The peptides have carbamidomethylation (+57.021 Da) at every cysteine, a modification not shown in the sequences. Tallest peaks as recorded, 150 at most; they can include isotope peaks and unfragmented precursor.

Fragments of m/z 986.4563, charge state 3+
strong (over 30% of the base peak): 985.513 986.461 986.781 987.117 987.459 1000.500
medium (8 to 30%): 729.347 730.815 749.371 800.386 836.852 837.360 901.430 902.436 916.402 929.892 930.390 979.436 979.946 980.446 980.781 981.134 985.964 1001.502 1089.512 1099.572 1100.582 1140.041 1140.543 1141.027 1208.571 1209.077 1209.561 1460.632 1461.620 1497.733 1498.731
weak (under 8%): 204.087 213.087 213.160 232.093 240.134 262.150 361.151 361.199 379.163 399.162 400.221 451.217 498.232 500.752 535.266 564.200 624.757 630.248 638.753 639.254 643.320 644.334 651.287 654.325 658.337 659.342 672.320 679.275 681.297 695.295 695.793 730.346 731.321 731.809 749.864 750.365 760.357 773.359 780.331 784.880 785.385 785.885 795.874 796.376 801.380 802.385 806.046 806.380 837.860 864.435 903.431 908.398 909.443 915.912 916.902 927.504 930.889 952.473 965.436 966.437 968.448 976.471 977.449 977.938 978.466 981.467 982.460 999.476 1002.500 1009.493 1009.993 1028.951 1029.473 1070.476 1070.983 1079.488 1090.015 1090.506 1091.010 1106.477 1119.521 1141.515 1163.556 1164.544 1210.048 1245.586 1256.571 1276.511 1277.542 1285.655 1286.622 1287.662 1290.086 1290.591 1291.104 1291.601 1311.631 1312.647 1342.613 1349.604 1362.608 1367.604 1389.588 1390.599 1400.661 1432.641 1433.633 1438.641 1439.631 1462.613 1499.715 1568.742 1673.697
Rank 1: unassigned
Observed mass: 2956.347 Da

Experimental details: The peptides result from digestion with trypsin.